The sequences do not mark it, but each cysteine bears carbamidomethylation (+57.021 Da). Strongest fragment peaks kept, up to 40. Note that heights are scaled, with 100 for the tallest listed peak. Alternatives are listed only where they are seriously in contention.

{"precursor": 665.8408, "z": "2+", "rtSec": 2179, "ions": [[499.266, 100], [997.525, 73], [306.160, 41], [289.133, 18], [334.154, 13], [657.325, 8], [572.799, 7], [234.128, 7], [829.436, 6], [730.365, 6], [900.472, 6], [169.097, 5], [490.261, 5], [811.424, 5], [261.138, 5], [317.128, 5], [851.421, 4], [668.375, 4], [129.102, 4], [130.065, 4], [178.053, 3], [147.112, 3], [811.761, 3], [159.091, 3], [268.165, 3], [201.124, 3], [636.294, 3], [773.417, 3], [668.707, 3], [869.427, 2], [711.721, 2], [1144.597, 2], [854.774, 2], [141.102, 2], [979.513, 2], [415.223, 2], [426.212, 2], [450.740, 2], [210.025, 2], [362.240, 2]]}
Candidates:
1) WFPAVCAHSKK [confident]
Mods: only the fixed ones | Chemical formula: C62H91N17O14S | Precursor error: +1.4 ppm | Explained intensity: 81% | Backbone bonds with an ion: 7 of 10 | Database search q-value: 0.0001 | Protein match: Double-stranded RNA-specific adenosine deaminase (ADAR, P55265) | Location: 768-778 | Observed mass: 1329.667 Da | Residues the ladder does not order: C6-H8, S9-K10
Fragment assignments: 499.266 y_9++ | 997.525 y_9 | 306.160 a_2 | 334.154 b_2 | 657.325 precursor-NH3++ | 572.799 y_10++ | 829.436 y_7 | 730.365 y_6 | 900.472 y_8 | 169.097 internal-PA | 490.261 y_9-H2O++ | 811.424 y_7-H2O | 129.102 y_1-H2O | 147.112 y_1 | 159.091 imm(W) | 268.165 internal-PAV | 636.294 internal-PAVCAH | 1144.597 y_10 | 141.102 internal-PA-CO | 979.513 y_9-H2O | 415.223 y_7++ | 450.740 y_8++ | 362.240 y_3

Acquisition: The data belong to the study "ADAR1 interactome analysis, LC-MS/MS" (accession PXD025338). Source organism: Homo sapiens. Transduced HEK-293T cells lysed in 1% NP-40; anti-FLAG or anti-MYC immunoprecipitation, urea wash and 8 M urea elution; LC-MS/MS on Q Exactive, searched as human isoforms database. The proteins were cleaved with trypsin. Acquisition: HCD on Q Exactive.